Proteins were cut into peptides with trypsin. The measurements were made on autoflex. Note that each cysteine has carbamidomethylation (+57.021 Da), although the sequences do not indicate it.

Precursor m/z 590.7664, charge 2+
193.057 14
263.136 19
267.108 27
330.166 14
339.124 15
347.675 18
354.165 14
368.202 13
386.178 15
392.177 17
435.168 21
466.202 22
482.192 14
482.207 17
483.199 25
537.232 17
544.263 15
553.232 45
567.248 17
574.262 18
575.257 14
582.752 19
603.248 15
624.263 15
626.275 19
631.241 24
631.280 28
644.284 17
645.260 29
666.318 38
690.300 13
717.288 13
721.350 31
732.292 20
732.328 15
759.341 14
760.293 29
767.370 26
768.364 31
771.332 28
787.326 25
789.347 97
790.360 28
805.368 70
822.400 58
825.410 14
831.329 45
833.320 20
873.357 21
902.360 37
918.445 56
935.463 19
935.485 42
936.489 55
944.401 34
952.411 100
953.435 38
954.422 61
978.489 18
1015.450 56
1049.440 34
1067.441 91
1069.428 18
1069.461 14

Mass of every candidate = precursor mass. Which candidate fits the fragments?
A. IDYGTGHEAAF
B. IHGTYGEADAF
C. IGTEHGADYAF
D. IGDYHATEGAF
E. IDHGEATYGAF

Answer: A

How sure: 0.99
Labelled peaks: {"386.178": "y8-H2O++", "392.177": "b3", "574.262": "y5", "631.280": "y6", "732.328": "y7", "771.332": "y8-H2O", "789.347": "y8", "873.357": "b8", "944.401": "b9", "952.411": "y9", "1015.450": "b10", "1049.440": "y10-H2O", "1067.441": "y10"}